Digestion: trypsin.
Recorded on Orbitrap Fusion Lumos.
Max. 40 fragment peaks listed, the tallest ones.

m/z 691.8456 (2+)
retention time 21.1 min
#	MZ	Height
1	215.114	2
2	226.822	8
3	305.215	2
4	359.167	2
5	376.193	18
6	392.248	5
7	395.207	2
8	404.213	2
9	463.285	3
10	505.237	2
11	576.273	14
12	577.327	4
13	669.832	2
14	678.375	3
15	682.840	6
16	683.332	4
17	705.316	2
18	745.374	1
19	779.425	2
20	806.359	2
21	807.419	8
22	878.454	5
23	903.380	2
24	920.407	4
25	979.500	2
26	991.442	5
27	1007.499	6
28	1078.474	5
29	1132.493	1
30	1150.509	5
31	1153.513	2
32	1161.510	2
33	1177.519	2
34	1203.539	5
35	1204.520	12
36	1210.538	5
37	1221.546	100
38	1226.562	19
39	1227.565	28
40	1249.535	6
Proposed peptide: (+304.21)-SANTEAQ(+0.98)GSGR
Estimated confidence: very high
Modifications: a TMTpro tag on the N-terminus and deamidation on Q7 | Calculated monoisotopic mass: 1381.6758 Da | Precursor error: +0.6 ppm | Explained intensity: 33% | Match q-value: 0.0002 | Neutral mass: 1381.677 Da
Annotated peaks: y2-NH3 215.114, cleaved tag 305.215, y4-NH3 359.167, y4 376.193, b1 392.248, b2 463.285, y5 505.237, y6 576.273, b3 577.327, b4 678.375, parent-H2O++ 682.840, parent-NH3++ 683.332, y7 705.316, a5 779.425, y8 806.359, b5 807.419, b6 878.454, y9-NH3 903.380, y9 920.407, a7 979.500, y10 991.442, b7 1007.499